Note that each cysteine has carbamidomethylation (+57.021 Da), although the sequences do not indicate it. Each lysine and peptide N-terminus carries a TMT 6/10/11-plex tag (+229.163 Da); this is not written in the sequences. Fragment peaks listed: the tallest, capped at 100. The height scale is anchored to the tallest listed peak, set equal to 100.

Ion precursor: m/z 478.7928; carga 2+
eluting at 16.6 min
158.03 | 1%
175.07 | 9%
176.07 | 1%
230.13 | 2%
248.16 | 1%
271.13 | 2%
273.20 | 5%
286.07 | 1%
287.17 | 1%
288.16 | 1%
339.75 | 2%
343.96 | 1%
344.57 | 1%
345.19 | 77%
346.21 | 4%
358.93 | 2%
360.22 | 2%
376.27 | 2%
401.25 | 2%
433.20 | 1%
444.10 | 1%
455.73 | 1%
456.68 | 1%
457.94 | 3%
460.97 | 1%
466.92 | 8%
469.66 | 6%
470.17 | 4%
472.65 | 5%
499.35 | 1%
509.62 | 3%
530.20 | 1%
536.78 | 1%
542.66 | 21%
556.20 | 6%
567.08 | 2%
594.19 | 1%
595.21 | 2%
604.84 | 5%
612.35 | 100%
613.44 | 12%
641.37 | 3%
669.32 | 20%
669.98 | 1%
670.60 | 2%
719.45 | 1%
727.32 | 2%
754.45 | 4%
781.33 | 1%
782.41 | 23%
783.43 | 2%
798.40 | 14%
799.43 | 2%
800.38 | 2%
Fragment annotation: 612.35 [y6]; 345.19 [y3 or b1]; 782.41 [b6]; 669.32 [b5]; 613.44 [y6 M+1]; 175.07 [y1]; 469.66 [parent-H2O++]; 754.45 [a6]; 641.37 [a5]; 271.13 [y2-NH3]; 783.43 [b6 M+1]
Peptide: DLPGGIR (90%)
Calculated monoisotopic mass: 955.5654 Da
Precursor error: +5.9 ppm
Matched intensity: 67%
Bond coverage: 3 of 6
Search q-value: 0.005
Source protein: Probable diguanylate cyclase DgcJ (dgcJ, P76237)
Taxon: Escherichia coli

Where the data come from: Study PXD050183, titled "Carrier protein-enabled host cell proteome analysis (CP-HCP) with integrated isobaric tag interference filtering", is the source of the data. Sampled organism(s): Escherichia coli. Experimental condition: strain: DH5-alpha; material: cell lysate digest; medium: LB broth. Proteins were proteolysed with trypsin. Fragment spectra were generated by CID and measured on Orbitrap Fusion. Low-resolution MS/MS; allow 0.5 m/z on fragment masses.